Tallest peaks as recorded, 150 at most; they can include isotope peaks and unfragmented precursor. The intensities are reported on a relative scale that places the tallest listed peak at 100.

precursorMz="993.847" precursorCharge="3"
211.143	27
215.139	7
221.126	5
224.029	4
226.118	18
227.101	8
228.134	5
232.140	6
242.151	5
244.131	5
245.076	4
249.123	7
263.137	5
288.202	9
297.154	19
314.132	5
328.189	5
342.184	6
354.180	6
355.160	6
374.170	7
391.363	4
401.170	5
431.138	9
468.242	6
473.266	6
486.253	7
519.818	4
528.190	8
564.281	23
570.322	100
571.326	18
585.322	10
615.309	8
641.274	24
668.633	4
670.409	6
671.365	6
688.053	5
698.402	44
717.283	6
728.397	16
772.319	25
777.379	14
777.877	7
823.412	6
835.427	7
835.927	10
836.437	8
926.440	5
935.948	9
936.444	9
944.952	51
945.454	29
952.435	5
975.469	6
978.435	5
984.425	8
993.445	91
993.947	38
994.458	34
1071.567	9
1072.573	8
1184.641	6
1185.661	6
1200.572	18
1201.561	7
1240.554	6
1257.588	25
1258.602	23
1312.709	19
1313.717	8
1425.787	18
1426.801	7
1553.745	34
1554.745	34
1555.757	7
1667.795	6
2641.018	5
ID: KEDLVLPEFLQLPAQGPSSEETPPQTK at M+1
Match confidence: 0.90
PTMs: none
Chemical formula: C133H212N32O45
Calculated monoisotopic mass: 2977.5284 Da
Bonds covered: 12 of 26
Measured neutral mass: 2978.519 Da (M+1 peak)
Order not fixed by the main ion series: K1-L4, P7-F9, P13-Q15, P17-E21, P24-K27
Matched peaks: 211.14 int. LP; 226.12 int. PQ; 227.10 int. PE; 228.13 y4-H2O++; 245.08 int. ED; 297.15 int. PAQ; 355.16 b3-H2O; 374.17 int. PEF; 468.24 b4-H2O; 473.27 y4; 486.25 b4; 570.32 y5; 571.33 y5 13C; 585.32 b5; 615.31 int. PEFLQ; 670.41 a6; 671.37 y6; 698.40 b6; 728.40 int. PEFLQL; 777.38 y15++; 777.88 y15++ 13C; 1071.57 b9; 1072.57 b9 13C; 1184.64 b10; 1200.57 y11; 1240.55 y12-NH3; 1257.59 y12; 1258.60 y12 13C; 1312.71 b11; 1313.72 b11 13C; 1425.79 b12; 1426.80 b12 13C; 1553.75 y15; 1554.75 y15 13C; 1555.76 y15 13C2

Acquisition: The sample was prepared from Homo sapiens. Recorded for this sample: clinical group: rheumatoid arthritis; material: CD14+ monocytes; treatment: tocilizumab; time: 4 months; method: LC-MS/MS Q Exactive. For digestion, trypsin was used. These are HCD spectra.